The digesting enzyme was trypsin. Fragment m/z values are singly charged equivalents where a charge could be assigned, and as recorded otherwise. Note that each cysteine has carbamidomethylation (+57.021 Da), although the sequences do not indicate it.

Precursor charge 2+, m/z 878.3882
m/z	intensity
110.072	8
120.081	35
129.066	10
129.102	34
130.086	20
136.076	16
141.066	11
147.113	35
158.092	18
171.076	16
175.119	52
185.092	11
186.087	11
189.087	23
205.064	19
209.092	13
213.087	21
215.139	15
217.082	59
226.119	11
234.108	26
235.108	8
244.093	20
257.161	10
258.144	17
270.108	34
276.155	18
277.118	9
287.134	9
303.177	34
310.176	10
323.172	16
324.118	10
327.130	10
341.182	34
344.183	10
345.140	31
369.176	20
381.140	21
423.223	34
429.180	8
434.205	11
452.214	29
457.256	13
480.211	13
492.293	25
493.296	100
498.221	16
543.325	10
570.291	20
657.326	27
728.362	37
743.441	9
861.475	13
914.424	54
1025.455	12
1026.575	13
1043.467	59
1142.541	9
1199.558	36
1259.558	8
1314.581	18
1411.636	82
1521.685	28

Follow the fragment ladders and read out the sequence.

The precursor m/z of 878.3882 at charge 2+ translates to a neutral mass of 1754.762 Da.

Beginning at water plus a proton (19.018), read the y ions from the C-terminus:
y1 147.113: +128.095 = K
y2 276.155: +129.042 = E
y3 423.223: +147.068 = F
y4 570.291: +147.068 = F
y5 657.326: +87.035 = S
y6 728.362: +71.036 = A
y 914.424: +186.062 = a gap consistent with W, or A + D, or E + G
y 1043.467: +129.043 = E
y 1142.541: +99.074 = V
y 1199.558: +57.017 = G
y 1314.581: +115.023 = D
y 1411.636: +97.055 = P
Interval from the last y ion to the full peptide (MH+): 344.13 = a gap that this step does not resolve

b series, read from the N-terminus, beginning at a proton (1.007):
b2 217.082: +216.075 = a gap consistent with D + T, or E + S
b3 345.140: +128.058 = Q

Together the steps give [216.075]QPDGVE[186.062]ASFFEK, with each open stretch written as its mass.

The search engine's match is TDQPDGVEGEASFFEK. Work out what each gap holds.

TD accounts for the 216.075 gap (calc. 216.075).
GE accounts for the 186.062 gap (calc. 186.064).
The peptide's calculated mass is 1754.764 Da.

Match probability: 99%
Explained peaks:
ion	m/z
imm(F)	120.081
y1-H2O	129.102
y1-NH3	130.086
y1	147.113
internal-PD-CO	185.092
a2	189.087
internal-PD	213.087
b2	217.082
internal-QP	226.119
internal-SF	235.108
internal-DQ	244.093
y2-H2O	258.144
internal-PDG	270.108
y2	276.155
internal-FE	277.118
b3-H2O	327.130
b3	345.140
internal-PDGV	369.176
y3	423.223
internal-PDGVE	498.221
y4	570.291
y5	657.326
y6	728.362
y8	914.424
y9-H2O	1025.455
y9	1043.467
y10	1142.541
y11	1199.558
y12	1314.581
y13	1411.636
y14-H2O	1521.685